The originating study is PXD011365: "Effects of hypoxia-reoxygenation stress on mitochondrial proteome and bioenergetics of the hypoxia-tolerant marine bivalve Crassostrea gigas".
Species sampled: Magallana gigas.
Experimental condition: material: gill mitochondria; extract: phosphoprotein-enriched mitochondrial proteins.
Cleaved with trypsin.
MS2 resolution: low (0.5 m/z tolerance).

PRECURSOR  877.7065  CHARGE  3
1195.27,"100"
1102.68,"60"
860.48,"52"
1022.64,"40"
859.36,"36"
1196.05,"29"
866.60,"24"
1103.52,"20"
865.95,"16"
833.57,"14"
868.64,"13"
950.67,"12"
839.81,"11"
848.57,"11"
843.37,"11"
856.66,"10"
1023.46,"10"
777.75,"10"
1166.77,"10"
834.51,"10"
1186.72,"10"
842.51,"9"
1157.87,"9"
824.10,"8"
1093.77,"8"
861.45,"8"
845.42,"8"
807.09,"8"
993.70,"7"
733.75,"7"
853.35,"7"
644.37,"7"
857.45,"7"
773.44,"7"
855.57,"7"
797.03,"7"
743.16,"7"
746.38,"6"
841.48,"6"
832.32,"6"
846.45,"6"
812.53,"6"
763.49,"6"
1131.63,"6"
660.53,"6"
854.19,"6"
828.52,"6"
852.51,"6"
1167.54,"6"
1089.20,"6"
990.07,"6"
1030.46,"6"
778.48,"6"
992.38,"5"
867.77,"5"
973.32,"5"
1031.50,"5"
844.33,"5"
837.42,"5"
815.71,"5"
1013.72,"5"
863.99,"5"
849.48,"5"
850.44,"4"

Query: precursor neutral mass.
2630.098 Da; that is (m/z − 1.00728) times 3.

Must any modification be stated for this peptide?
Yes, modified as follows: carbamidomethylation on C5 and carbamidomethylation on C8.

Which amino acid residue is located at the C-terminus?
That is arginine (R).

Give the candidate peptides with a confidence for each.
NQGQC[Carbamidomethyl]GSC[Carbamidomethyl]WSFSTTGSLEGQHFR
Probability correct: 98%

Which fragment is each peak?
y5 = 644.37, y6 = 773.44, y14 2+ = 777.75, y22 3+ = 839.81, y16 2+ = 950.67, y18 2+ = 1022.64, y9 = 1030.46, y19 2+ = 1102.68, y10 = 1131.63, y20 2+ = 1166.77, y21 2+ = 1195.27